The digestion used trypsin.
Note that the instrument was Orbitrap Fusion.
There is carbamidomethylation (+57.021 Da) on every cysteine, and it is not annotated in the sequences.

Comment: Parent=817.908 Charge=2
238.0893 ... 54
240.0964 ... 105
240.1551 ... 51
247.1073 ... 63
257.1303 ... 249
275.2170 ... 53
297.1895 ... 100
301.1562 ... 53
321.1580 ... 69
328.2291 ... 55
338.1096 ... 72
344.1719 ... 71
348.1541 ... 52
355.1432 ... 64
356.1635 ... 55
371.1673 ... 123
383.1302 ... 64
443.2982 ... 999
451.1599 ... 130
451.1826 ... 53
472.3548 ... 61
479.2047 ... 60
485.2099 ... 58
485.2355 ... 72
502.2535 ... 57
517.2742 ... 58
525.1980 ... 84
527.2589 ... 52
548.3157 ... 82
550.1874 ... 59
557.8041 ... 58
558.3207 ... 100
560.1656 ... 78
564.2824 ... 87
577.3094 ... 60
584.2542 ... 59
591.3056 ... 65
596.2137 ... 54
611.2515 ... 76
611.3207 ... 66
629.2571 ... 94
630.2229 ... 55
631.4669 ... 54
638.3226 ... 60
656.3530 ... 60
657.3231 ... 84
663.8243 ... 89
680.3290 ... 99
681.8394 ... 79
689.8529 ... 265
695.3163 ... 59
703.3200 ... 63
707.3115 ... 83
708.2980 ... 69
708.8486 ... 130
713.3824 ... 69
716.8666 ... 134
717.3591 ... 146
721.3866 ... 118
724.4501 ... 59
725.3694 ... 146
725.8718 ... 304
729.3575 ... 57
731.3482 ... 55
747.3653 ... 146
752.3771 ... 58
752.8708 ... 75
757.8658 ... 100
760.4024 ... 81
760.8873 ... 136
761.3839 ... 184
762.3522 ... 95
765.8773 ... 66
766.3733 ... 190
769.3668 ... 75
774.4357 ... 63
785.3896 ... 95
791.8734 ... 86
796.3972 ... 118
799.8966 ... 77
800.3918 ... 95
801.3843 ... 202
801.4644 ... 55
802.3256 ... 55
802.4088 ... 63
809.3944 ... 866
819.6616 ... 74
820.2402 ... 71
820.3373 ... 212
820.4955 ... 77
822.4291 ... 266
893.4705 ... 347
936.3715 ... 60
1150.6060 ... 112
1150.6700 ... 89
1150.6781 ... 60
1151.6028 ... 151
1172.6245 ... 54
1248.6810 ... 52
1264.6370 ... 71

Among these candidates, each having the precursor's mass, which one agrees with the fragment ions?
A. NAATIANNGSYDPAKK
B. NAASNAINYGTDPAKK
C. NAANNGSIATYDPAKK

The answer is C, NAANNGSIATYDPAKK.

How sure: very high
Peak assignments: 240.0964 (b3-17), 297.1895 (internal PAK), 371.1673 (b4), 443.2982 (y4), 451.1826 (internal ATYD), 485.2099 (b5), 525.1980 (b6-17), 558.3207 (y5), 611.2515 (b7-18), 629.2571 (b7), 689.8529 (y13^2), 721.3866 (y6), 725.3694 (y14^2), 752.3771 (y15-17^2), 760.8873 (y15^2), 761.3839 (y15^2 13C), 809.3944 (parent-17^2), 822.4291 (y7), 893.4705 (y8), 1150.6060 (y11), 1151.6028 (y11 13C), 1264.6370 (y12)